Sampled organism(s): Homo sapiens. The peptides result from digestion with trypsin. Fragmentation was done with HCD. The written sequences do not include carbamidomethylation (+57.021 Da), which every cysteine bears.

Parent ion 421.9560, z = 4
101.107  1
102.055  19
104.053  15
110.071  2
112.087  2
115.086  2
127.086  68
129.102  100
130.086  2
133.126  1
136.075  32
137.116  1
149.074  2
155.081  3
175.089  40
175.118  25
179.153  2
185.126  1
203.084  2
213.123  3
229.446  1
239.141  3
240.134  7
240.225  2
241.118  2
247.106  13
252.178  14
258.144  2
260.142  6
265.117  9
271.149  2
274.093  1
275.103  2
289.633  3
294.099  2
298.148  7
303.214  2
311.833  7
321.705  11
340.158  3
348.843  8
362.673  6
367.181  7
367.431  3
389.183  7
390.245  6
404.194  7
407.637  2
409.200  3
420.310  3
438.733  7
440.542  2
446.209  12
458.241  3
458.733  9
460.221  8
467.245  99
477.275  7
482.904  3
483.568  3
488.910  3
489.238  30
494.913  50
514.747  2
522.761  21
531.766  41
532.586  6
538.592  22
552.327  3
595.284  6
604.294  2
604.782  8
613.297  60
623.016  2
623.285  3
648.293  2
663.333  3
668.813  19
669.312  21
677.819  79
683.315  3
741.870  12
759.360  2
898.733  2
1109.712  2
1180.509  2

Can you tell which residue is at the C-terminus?
Arginine, i.e. R.

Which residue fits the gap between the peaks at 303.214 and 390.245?
The peaks are 87.031 apart, matching serine (S) with residue mass 87.032.

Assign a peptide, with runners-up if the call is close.
AMKEYEGGRGESSKR, 0.99

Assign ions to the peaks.
175.118 y1 | 303.214 y2 | 390.245 y3 | 477.275 y4 | 239.141 y4^2 | 663.333 y6 | 438.733 y8^2 | 467.245 y9^2 | 311.833 y9^3 | 531.766 y10^2 | 613.297 y11^2 | 409.200 y11^3 | 677.819 y12^2 | 741.870 y13^2 | 494.913 y13^3 | 538.592 y14^3 | 404.194 y14^4 | 203.084 b2 | 460.221 b4 | 623.285 b5 | 458.241 y9-H2O^2 | 458.733 y9-NH3^2 | 522.761 y10-H2O^2 | 604.294 y11-H2O^2 | 668.813 y12-H2O^2 | 669.312 y12-NH3^2 | 175.089 a2 | 595.284 a5 | 240.134 internal KE-H2O | 258.144 internal KE | 260.142 internal MK | 271.149 internal GGR | 389.183 internal MKE | 101.107 K immonium | 102.055 E immonium | 104.053 M immonium | 112.087 R-NH3 immonium | 136.075 Y immonium